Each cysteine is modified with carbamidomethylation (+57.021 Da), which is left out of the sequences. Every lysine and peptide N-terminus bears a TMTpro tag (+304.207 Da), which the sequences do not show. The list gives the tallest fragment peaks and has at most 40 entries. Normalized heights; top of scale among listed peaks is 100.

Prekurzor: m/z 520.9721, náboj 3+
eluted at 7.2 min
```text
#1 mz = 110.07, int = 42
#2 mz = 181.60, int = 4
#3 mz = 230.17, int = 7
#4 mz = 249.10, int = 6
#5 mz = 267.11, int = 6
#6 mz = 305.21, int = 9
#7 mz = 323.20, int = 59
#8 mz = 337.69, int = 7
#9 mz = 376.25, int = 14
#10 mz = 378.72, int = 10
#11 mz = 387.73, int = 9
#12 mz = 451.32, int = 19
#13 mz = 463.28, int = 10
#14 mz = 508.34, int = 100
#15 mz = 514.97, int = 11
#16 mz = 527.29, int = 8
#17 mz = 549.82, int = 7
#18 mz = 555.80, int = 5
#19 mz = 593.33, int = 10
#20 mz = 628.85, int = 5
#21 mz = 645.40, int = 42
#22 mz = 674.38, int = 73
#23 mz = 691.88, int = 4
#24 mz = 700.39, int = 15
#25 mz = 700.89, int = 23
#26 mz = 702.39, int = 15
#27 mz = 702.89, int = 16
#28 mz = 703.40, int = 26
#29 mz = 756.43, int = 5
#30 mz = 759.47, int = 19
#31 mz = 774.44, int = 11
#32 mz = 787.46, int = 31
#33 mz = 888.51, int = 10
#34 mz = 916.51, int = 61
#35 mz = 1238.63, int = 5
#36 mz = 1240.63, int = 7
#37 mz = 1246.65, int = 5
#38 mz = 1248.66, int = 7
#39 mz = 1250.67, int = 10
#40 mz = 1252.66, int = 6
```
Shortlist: {"ASGPGLEHGK": 0.99}
Formula: C56[13C]14H115N15[15N]4O20; Error: +1.8 ppm; Bonds covered: 7 of 9; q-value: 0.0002; Precursor neutral mass: 1559.894 Da
Fragment ions:
```text
#1 mz = 110.07, int = 42, ion = H immonium
#2 mz = 181.60, int = 4, ion = ?
#3 mz = 230.17, int = 7, ion = ?
#4 mz = 249.10, int = 6, ion = internal EH-H2O
#5 mz = 267.11, int = 6, ion = internal EH
#6 mz = 305.21, int = 9, ion = tag ion
#7 mz = 323.20, int = 59, ion = y(3)++
#8 mz = 337.69, int = 7, ion = ?
#9 mz = 376.25, int = 14, ion = b(1)
#10 mz = 378.72, int = 10, ion = y(4)-H2O++
#11 mz = 387.73, int = 9, ion = y(4)++
#12 mz = 451.32, int = 19, ion = y(1)
#13 mz = 463.28, int = 10, ion = b(2)
#14 mz = 508.34, int = 100, ion = y(2)
#15 mz = 514.97, int = 11, ion = precursor-H2O+++
#16 mz = 527.29, int = 8, ion = b(8)++
#17 mz = 549.82, int = 7, ion = y(8)++
#18 mz = 555.80, int = 5, ion = b(9)++
#19 mz = 593.33, int = 10, ion = y(9)++
#20 mz = 628.85, int = 5, ion = ?
#21 mz = 645.40, int = 42, ion = y(3)
#22 mz = 674.38, int = 73, ion = b(5)
#23 mz = 691.88, int = 4, ion = ?
#24 mz = 700.39, int = 15, ion = ?
#25 mz = 700.89, int = 23, ion = ?
#26 mz = 702.39, int = 15, ion = ?
#27 mz = 702.89, int = 16, ion = ?
#28 mz = 703.40, int = 26, ion = ?
#29 mz = 756.43, int = 5, ion = y(4)-H2O
#30 mz = 759.47, int = 19, ion = a(6)
#31 mz = 774.44, int = 11, ion = y(4)
#32 mz = 787.46, int = 31, ion = b(6)
#33 mz = 888.51, int = 10, ion = a(7)
#34 mz = 916.51, int = 61, ion = b(7)
#35 mz = 1238.63, int = 5, ion = ?
#36 mz = 1240.63, int = 7, ion = ?
#37 mz = 1246.65, int = 5, ion = ?
#38 mz = 1248.66, int = 7, ion = ?
#39 mz = 1250.67, int = 10, ion = ?
#40 mz = 1252.66, int = 6, ion = ?
```

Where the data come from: Sample organism: Mus musculus. Sample details: multiplex: pooled TMTpro-16plex channels of mixed experimental conditions. The protein sample was treated with trypsin for digestion. Instrument = Orbitrap Eclipse; fragmentation = HCD.